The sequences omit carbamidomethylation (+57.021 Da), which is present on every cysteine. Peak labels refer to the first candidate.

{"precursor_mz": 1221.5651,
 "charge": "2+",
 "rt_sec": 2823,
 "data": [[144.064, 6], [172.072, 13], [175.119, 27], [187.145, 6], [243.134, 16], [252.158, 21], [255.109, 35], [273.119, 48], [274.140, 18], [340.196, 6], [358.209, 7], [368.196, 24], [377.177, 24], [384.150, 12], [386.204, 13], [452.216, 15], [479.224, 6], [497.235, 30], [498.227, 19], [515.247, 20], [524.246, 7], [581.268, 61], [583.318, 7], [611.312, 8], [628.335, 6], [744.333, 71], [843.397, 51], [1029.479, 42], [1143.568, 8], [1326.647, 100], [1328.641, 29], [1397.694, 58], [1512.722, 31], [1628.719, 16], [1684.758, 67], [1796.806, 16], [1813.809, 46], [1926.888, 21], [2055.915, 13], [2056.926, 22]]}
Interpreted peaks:
* 175.119 = y1 +R
* 377.177 = y3 +SD
* 524.246 = y4 +F
* 581.268 = y5 +G
* 744.333 = y6 +Y
* 843.397 = y7 +V
* 1029.479 = y8 +W
* 1326.647 = y11 +PSL
* 1397.694 = y12 +A
* 1512.722 = y13 +D
* 1684.758 = y15 +GD
* 1813.809 = y16 +Q[Deamidated]
* 1926.888 = y17 +I
* 2055.915 = y18 +E
* 172.072 = b2 +GN
* 273.119 = b3 +T
* 386.204 = b4 +I
* 515.247 = b5 +E
* 628.335 = b6 +I
* 255.109 = b3-H2O
* 368.196 = b4-H2O
* 497.235 = b5-H2O
* 498.227 = b5-NH3
* 611.312 = b6-NH3
* 358.209 = a4
* 243.134 = int. IE
* 2056.926 = y18 isotope
Likeliest peptide: GNTIEIQ[Deamidated]GDDAPSLWVYGFSDR at M+1
How sure: high, 90%
Modifications: deamidation on Q7 | Cleavages seen: 16 of 21 | From protein: Beta-crystallin B1 (CRYBB1, P53674) | Taxon: Homo sapiens | Measured neutral mass: 2441.116 Da (M+1 peak)

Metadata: Sample from Homo sapiens. Conditions of this sample: material: lens fiber cells; extract: urea-insoluble fraction. The digesting enzyme was trypsin. Instrument = Q Exactive; fragmentation = HCD.